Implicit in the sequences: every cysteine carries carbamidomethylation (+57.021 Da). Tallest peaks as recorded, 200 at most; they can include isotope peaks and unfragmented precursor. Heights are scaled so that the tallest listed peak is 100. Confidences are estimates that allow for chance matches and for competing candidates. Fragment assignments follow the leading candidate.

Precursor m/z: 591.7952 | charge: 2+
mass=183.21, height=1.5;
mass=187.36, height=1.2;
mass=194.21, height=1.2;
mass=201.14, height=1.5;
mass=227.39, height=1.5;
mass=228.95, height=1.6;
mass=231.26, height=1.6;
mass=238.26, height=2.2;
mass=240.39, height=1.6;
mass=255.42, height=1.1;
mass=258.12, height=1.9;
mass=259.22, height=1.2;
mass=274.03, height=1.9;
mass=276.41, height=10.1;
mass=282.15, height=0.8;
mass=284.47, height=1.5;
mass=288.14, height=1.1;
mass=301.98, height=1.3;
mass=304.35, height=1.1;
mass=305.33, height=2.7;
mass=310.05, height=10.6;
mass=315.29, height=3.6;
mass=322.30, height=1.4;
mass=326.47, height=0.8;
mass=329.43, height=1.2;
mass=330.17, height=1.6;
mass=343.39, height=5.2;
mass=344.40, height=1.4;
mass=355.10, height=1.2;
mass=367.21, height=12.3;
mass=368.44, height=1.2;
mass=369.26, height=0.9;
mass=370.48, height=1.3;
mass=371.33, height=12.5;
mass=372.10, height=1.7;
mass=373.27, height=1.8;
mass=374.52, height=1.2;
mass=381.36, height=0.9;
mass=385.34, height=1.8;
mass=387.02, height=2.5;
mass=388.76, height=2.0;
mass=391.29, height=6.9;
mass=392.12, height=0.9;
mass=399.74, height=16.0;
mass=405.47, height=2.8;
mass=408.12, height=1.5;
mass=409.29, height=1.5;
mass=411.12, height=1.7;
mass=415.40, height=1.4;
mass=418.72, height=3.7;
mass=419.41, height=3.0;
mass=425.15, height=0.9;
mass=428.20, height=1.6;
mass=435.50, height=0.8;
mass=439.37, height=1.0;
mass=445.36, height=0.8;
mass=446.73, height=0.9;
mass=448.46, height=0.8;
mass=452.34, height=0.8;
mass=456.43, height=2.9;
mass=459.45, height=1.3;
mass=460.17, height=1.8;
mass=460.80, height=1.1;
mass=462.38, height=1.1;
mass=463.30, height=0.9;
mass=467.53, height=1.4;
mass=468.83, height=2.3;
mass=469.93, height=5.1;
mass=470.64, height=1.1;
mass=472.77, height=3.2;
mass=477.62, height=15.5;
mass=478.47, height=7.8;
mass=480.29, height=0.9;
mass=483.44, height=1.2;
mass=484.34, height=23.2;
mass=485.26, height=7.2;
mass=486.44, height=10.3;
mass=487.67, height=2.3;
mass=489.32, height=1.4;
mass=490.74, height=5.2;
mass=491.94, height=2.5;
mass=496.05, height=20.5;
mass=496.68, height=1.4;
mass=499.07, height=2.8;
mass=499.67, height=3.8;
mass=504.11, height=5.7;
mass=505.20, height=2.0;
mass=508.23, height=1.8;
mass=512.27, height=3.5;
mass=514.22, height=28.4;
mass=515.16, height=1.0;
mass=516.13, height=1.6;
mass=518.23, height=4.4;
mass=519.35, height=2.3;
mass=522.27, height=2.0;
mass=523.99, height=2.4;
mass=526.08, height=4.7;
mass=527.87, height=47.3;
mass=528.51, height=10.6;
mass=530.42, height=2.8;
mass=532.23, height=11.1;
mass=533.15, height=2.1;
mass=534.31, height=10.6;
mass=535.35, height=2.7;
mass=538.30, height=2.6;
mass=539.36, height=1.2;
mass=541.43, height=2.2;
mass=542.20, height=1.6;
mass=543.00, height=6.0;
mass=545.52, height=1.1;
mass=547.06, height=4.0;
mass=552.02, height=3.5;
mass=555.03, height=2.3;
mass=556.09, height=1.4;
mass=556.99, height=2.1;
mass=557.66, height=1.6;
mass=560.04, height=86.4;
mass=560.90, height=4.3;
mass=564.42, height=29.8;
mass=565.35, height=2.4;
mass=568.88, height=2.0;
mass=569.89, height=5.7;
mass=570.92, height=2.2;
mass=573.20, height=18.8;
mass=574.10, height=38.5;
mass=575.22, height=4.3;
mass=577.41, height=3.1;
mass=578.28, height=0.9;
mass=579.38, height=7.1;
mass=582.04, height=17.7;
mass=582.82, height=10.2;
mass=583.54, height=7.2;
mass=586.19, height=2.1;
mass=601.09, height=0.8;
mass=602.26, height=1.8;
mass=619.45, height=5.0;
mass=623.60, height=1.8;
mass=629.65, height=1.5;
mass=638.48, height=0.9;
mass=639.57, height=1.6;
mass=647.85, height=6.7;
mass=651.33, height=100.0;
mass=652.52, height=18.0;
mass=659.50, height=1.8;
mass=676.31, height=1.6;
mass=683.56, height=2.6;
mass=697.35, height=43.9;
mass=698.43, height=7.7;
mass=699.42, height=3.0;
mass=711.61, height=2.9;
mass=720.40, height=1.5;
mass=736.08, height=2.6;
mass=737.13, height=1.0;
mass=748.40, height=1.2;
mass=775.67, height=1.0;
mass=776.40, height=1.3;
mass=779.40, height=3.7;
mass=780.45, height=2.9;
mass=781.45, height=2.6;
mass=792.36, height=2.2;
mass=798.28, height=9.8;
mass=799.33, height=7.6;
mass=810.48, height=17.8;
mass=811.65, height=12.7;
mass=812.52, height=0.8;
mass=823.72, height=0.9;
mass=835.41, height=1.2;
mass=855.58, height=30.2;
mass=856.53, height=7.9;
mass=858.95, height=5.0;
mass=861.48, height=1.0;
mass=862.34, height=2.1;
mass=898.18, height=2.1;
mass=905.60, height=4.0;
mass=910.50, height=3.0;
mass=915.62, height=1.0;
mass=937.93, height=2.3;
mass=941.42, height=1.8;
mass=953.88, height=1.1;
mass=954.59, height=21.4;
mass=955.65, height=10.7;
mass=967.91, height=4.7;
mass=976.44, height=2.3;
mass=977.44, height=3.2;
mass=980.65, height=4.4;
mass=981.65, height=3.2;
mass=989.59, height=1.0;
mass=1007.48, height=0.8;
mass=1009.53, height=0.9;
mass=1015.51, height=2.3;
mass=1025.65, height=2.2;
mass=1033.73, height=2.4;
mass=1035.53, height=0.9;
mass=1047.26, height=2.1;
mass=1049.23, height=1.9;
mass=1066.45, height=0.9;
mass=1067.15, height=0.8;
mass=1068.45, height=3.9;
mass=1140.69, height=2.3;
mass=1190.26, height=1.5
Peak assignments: 564.42 = y4, 651.33 = y5 +S, 798.28 = y6 +F, 399.74 = y6^2, 855.58 = y7 +G, 954.59 = y8 +V, 532.23 = b5, 619.45 = b6 +S, 367.21 = b4-18, 514.22 = b5-18, 515.16 = b5-18 13C, 533.15 = b5 13C, 565.35 = y4 13C, 652.52 = y5 13C, 856.53 = y7 13C, 955.65 = y8 13C
Best match: EVVGFSPYER [firm]
Modifications: none
Error: +3.5 ppm
Bond coverage: 5 of 9
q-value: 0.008
Protein match: 60S ribosomal protein L36 (M408DRAFT_27678, A0A0C2WBD4)
Location: 48-57
Taxon: Serendipita vermifera
Precursor neutral mass: 1181.576 Da
Residues whose order the peaks leave open: E1-V2, P7-R10

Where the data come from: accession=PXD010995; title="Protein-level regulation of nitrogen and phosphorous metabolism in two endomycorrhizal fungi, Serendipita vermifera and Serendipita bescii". The sample analysed here came from Serendipita vermifera MAFF 305830. The sample: method: 2D LC-MS/MS, LTQ Orbitrap. The proteins were cleaved with trypsin. Fragment tolerance: 0.5 m/z.